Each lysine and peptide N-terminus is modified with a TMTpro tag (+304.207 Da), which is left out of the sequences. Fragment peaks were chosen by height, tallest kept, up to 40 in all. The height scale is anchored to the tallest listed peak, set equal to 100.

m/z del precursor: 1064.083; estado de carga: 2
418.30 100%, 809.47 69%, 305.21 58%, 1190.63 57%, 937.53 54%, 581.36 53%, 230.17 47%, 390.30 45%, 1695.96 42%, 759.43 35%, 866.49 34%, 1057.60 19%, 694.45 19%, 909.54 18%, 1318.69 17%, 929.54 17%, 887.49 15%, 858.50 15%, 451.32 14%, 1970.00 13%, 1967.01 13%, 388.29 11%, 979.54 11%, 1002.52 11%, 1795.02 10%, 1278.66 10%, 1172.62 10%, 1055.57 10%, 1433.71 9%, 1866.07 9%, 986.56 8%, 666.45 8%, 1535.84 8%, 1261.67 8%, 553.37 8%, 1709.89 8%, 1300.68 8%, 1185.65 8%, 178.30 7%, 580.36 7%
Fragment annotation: 979.54 -> y6+, 1190.63 -> y8+ +PN, 1261.67 -> y9+ +A, 1318.69 -> y10+ +G, 1433.71 -> y11+ +D, 418.30 -> b1+ +I, 581.36 -> b2+ +Y, 694.45 -> b3+ +L, 809.47 -> b4+ +D, 866.49 -> b5+ +G, 937.53 -> b6+ +A, 1695.96 -> b10+, 1795.02 -> b11+ +V, 1866.07 -> b12+ +A, 1172.62 -> y8-H2O+, 1300.68 -> y10-H2O+, 390.30 -> a1+, 553.37 -> a2+, 666.45 -> a3+, 909.54 -> a6+, 1055.57 -> p-NH3++, 759.43 -> PNKD internal, 858.50 -> PNKDV internal, 929.54 -> PNKDVA internal, 305.21 -> whole tag
Putative peptide: IYLDGAPNKDVAQD
Probability correct: 99%
Runners-up: none found
Modifications: only the fixed ones; Molecular formula: C82[13C]14H153N19[15N]4O30; Source protein: Ubiquitin carboxyl-terminal hydrolase 47 (Usp47, Q8BY87); Protein's organism: Mus musculus; Observed mass: 2126.151 Da; Residues whose order the peaks leave open: P7-N8, K9-D10, Q13-D14

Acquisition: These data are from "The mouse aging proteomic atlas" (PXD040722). Species: Mus musculus. Recorded for this sample: strain: C57BL/6J; genotype: wild type; mixed in run: ages 6, 15, 24 and 30 months. Proteolysis: trypsin. Data acquired on Orbitrap Fusion Lumos.